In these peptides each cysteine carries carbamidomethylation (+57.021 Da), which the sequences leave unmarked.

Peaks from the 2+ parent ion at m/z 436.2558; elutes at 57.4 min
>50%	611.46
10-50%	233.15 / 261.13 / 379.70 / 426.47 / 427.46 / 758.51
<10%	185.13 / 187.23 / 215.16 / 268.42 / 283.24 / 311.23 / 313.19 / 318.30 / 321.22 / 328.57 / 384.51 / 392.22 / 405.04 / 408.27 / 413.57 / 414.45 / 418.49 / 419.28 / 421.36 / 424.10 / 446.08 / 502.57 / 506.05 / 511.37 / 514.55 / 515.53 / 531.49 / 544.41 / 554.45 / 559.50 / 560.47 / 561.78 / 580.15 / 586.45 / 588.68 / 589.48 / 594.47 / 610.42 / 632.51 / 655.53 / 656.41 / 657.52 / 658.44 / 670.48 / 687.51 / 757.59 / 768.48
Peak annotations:
ion	m/z
y1 +R(+10.01)	185.13
y2 +Q	313.19
y3 +L	426.47
y4 +Q	554.45
y5 +G	611.46
y6 +F	758.51
y6 2+	379.70
b2 +LF	261.13
b5 +GQL	559.50
b6 +Q	687.51
a2	233.15
Putative IDs:
  LFGQLQR(+10.01) (0.99)
Modified residues: a heavy SILAC label on R7
Molecular formula: C33[13C]6H64N8[15N]4O10
Precursor error: +2.2 ppm
Intensity explained: 65%
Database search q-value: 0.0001

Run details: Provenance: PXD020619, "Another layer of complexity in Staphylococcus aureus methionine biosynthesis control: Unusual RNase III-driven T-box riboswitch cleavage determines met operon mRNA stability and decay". Derived from Staphylococcus aureus subsp. aureus str. Newman. The protease used was trypsin. Fragmentation was done with CID. Fragment masses are of low resolution, good to about 0.5 m/z.